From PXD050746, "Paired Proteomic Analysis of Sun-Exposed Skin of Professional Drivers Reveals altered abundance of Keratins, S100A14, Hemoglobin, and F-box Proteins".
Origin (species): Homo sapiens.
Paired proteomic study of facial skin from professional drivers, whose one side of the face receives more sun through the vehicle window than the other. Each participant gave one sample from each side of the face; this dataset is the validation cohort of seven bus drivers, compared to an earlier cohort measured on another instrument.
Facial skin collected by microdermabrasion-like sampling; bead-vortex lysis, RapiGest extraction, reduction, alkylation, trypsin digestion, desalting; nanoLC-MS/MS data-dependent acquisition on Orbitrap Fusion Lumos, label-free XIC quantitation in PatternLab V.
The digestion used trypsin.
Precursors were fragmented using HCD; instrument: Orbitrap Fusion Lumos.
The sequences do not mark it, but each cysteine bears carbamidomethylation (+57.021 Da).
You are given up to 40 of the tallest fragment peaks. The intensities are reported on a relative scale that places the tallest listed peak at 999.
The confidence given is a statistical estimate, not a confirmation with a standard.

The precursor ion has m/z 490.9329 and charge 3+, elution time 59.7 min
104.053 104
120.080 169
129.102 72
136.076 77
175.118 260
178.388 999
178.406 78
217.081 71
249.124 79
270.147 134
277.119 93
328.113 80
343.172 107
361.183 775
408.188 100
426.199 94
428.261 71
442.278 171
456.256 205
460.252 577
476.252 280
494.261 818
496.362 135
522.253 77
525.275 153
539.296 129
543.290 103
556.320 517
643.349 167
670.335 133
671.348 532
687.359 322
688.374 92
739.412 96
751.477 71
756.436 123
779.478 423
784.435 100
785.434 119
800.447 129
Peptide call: RDALSQLMNGPIR
Match probability: 99%
Monoisotopic mass: 1469.7773 Da
Bond coverage: 8 of 12
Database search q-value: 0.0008
Protein match: Retinoid-inducible serine carboxypeptidase (SCPEP1, Q9HB40)
Protein positions: 306-318
Species: Homo sapiens
Order taken from the database: R1-A3, G10-I12
Fragment assignments:
- immonium M, 104.053
- y1, 175.118
- y5-NH3++, 270.147
- b3, 343.172
- a4, 428.261
- y4, 442.278
- b4, 456.256
- b5-H2O, 525.275
- y5-NH3, 539.296
- b5, 543.290
- y5, 556.320
- a6, 643.349
- y6-NH3, 670.335
- b6, 671.348
- y6, 687.359
- a7, 756.436
- b7, 784.435
- y7, 800.447